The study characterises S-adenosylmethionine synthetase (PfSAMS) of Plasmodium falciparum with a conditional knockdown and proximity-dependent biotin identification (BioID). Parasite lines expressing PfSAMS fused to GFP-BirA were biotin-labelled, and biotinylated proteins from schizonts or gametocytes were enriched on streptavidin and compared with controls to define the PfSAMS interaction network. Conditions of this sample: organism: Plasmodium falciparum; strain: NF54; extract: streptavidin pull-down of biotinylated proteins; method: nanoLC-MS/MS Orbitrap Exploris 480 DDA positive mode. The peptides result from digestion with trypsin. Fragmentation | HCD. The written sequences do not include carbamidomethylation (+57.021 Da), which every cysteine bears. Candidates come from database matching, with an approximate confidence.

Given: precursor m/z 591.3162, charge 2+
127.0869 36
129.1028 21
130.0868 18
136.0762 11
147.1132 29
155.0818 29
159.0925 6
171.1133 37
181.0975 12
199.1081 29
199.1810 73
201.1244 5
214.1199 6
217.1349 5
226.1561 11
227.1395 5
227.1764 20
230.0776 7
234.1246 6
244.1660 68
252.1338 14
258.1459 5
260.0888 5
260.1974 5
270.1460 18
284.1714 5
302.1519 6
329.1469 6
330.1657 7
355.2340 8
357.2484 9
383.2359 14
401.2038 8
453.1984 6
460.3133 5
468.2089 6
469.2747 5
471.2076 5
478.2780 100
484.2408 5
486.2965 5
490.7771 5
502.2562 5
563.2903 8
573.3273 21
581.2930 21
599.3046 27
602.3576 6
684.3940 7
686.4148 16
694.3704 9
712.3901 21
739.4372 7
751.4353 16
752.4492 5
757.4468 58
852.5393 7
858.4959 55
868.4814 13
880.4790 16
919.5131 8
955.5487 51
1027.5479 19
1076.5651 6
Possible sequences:
#1 GPFEYQSLLK | high, 99%
Chemical formula: C56H84N12O16; Theoretical neutral mass: 1180.6128 Da; Intensity explained: 20%
Ions assigned: 127.09: a2 | 129.10: y1-H2O | 130.09: y1-NH3 | 136.08: immonium Y | 147.11: y1 | 155.08: b2 | 260.20: y2 | 302.15: b3 | 460.31: y4 | 751.44: y6 | 880.48: y7 | 1027.55: y8
Probably mixed in: LLPTAISEIPK/2 at m/z 591.36, with 227.18: b2 | 244.17: y2 | 357.25: y3 | 486.30: y4 | 573.33: y5 | 757.45: y7 | 858.50: y8 | 955.55: y9